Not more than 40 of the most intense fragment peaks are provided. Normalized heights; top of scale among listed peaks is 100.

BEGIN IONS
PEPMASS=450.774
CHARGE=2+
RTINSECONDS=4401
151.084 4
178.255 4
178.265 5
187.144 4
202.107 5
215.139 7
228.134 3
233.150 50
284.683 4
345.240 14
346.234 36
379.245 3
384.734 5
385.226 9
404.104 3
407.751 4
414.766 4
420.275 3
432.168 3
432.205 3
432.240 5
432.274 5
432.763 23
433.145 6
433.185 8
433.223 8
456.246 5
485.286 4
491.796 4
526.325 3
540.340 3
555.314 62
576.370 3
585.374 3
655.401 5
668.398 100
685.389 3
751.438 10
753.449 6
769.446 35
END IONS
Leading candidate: VQVEVITI
Confidence in the match: 0.65
Alternatives: IVDQVITI (prob. 0.30)
Another sequence also explains some of the peaks.
Measured neutral mass: 899.533 Da
Assignments, assuming the first: b6 (668.398), b5 (555.314), y2 (233.150), y3 (346.234), b7 (769.446), b7-H2O (751.438), y2-H2O (215.139), y6-H2O (655.401), b4 (456.246), b2 (228.134)

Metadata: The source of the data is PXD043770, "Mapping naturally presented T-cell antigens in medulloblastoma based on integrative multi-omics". Organism of origin: Homo sapiens. The sample: material: brain tumor tissue; clinical group: medulloblastoma; extract: HLA class I immunoprecipitation (W6/32). Peptides analyzed as is, no protease digest. Acquisition details: instrument Orbitrap Fusion Lumos, fragmentation CID.